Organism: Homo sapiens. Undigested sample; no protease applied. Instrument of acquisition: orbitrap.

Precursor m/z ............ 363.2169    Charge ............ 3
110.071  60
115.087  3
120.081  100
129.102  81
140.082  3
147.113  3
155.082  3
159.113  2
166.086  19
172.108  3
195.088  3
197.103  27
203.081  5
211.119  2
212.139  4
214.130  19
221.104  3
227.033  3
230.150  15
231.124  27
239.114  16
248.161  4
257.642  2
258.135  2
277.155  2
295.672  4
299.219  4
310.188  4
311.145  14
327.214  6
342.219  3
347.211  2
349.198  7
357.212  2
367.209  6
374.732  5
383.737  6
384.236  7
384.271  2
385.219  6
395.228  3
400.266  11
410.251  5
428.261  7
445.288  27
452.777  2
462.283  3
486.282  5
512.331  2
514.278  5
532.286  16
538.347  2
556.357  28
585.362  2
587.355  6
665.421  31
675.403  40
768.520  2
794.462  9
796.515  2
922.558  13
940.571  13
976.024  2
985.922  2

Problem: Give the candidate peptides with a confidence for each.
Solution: GRLTKHTKF
Probability correct: 0.99

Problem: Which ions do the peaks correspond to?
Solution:
- 110.071: immonium H
- 120.081: immonium F
- 166.086: y1
- 197.103: b2-NH3
- 211.119: int. HT-CO
- 212.139: int. TK-H2O
- 214.130: b2
- 221.104: int. HT-H2O
- 230.150: int. TK
- 239.114: int. HT
- 257.642: y4-H2O^2
- 258.135: y4-NH3^2
- 277.155: y2-NH3
- 299.219: a3
- 310.188: b3-NH3
- 327.214: b3
- 347.211: b6^2
- 349.198: int. TKH-H2O
- 357.212: p-H2O^3
- 367.209: int. TKH
- 395.228: y3
- 400.266: a4
- 410.251: b4-H2O
- 428.261: b4
- 452.777: b8-H2O^2
- 514.278: y4-H2O
- 532.286: y4
- 538.347: b5-H2O
- 556.357: b5
- 675.403: b6-H2O
- 794.462: b7
- 922.558: b8

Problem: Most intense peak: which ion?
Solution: Ion: immonium F. m/z: 120.081. Corresponds to the immonium ion of phenylalanine.

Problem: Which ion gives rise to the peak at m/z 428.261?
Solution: Peak m/z 428.261 -> b4: the first 4 residues (GRLT), charge 1+.

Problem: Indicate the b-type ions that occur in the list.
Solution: b2, b3, b4, b5, b6, b7 and b8.